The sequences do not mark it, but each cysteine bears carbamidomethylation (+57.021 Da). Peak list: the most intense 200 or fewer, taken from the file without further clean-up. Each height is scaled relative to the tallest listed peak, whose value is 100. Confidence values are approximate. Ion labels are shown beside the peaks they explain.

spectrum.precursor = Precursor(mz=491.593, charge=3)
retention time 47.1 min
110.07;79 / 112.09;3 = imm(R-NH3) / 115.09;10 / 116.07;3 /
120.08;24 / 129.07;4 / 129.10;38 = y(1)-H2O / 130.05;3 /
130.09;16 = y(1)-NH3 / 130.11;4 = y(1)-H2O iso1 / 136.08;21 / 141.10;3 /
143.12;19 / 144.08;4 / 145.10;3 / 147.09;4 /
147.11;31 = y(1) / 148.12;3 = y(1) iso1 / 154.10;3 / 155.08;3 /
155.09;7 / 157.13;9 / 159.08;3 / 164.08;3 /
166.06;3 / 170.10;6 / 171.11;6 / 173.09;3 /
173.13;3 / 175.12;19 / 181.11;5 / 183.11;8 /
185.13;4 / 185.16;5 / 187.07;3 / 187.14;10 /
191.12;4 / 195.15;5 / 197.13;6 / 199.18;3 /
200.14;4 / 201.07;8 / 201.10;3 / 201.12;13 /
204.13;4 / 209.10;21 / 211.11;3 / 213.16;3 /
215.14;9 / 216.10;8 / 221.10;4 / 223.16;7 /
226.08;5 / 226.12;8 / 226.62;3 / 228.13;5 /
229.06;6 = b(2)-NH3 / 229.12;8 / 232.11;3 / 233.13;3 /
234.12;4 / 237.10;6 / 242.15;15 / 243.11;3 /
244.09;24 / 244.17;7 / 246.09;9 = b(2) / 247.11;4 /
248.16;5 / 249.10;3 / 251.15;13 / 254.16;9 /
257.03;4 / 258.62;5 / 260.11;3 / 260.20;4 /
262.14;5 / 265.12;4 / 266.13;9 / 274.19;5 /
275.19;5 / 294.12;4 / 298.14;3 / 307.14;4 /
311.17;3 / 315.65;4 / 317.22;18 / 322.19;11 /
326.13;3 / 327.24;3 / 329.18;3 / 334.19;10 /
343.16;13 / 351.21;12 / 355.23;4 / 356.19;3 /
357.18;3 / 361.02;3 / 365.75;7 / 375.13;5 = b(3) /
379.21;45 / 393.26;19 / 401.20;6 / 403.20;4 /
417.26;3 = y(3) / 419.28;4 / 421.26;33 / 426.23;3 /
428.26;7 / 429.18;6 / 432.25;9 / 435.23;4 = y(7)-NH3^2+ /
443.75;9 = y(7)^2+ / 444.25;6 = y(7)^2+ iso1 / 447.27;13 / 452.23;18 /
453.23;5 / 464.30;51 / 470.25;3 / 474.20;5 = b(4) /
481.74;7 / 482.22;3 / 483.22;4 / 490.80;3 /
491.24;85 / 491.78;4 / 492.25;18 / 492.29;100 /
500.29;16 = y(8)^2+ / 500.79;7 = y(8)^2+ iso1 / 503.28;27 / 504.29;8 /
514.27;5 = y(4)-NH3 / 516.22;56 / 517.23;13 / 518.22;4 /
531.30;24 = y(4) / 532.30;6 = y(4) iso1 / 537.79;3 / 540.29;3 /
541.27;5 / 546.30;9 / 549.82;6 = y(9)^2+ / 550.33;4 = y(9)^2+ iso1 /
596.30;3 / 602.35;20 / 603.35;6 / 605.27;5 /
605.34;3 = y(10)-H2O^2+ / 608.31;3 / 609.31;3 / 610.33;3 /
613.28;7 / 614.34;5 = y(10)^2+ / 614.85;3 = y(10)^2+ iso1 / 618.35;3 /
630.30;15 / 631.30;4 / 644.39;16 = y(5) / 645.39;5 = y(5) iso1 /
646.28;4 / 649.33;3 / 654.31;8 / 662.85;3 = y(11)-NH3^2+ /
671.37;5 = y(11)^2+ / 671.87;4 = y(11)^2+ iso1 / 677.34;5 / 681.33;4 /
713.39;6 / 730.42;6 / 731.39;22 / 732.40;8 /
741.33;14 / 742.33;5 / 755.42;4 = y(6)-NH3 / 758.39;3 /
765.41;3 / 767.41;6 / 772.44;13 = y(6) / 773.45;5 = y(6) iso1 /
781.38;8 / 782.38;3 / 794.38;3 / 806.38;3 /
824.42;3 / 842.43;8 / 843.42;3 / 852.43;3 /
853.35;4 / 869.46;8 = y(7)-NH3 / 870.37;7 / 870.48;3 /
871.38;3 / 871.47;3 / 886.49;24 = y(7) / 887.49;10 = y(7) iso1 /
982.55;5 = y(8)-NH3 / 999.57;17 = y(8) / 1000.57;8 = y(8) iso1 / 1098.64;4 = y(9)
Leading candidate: MNEVLNQINNRK (prob. 99%)
Modified residues: none
Molecular formula: C60H105N21O20S
Share of listed intensity explained: 19%
Bonds covered: 10 of 11
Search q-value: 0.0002
Order taken from the database: N10-R11
Further peaks fit a co-eluting peptide: RPM[Oxidation]DPQEVADGLK (3+, m/z 491.25): 254.16 (b(2)), 260.20 (y(2)), 317.22 (y(3)), 401.20 (b(3)), 432.25 (y(4)), 503.28 (y(5)), 516.22 (b(4)), 602.35 (y(6)), 613.28 (b(5)), 731.39 (y(7)), 741.33 (b(6))

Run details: Digestion enzyme: trypsin. Peptides were fragmented with HCD and the spectra were recorded on Orbitrap Exploris 480.